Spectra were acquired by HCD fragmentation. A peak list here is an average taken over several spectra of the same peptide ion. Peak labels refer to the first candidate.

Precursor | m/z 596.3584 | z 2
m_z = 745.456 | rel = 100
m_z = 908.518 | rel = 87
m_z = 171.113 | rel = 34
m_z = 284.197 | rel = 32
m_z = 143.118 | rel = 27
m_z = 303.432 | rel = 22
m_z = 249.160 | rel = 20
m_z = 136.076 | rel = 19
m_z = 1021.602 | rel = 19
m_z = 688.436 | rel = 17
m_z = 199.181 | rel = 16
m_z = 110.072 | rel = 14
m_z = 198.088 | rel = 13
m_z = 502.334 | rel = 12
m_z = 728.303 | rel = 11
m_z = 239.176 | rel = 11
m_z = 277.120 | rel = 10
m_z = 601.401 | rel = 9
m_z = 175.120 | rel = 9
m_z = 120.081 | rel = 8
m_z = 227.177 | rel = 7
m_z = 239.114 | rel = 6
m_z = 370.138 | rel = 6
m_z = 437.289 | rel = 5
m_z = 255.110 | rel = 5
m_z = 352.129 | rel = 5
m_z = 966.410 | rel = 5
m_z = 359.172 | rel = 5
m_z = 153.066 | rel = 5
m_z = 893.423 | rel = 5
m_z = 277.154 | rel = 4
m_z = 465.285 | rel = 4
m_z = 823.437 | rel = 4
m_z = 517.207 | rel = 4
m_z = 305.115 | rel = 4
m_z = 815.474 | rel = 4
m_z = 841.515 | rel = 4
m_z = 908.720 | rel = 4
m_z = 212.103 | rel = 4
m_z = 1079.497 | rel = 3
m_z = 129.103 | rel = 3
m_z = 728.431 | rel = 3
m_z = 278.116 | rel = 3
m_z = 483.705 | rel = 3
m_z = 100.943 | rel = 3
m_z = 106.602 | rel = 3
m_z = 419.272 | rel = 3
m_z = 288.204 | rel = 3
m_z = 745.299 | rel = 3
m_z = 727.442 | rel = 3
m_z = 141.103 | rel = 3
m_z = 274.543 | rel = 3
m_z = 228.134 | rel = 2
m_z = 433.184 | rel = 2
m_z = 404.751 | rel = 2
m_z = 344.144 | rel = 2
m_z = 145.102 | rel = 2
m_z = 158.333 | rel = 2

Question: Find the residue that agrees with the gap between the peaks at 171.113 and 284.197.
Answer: The gap is 113.084, which matches leucine or isoleucine (L/I), residue mass 113.084.

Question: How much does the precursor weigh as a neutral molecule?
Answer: Using (m/z − 1.00728) × 2, the mass is 1190.702 Da.

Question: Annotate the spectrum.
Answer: {"y1 +R": 175.12, "y2 +L": 288.20, "y4 +TL": 502.33, "y5 +V": 601.40, "y6 +S": 688.44, "y7 +G": 745.46, "y8 +Y": 908.52, "y9 +L": 1021.60, "b2 +GL": 171.11, "b3 +L": 284.20, "y7-H2O": 727.44, "y7-NH3": 728.43, "a2": 143.12, "internal-LL-CO": 199.18, "internal-LL": 227.18, "internal-LY-CO": 249.16, "internal-LY": 277.15, "imm. Y": 136.08}

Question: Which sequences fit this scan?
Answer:
* GLLYGSVTLLR - high, 99%

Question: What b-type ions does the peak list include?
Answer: b2 and b3.

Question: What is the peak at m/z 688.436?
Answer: That peak, m/z 688.436, is y6: the last 6 residues (SVTLLR), charge 1+.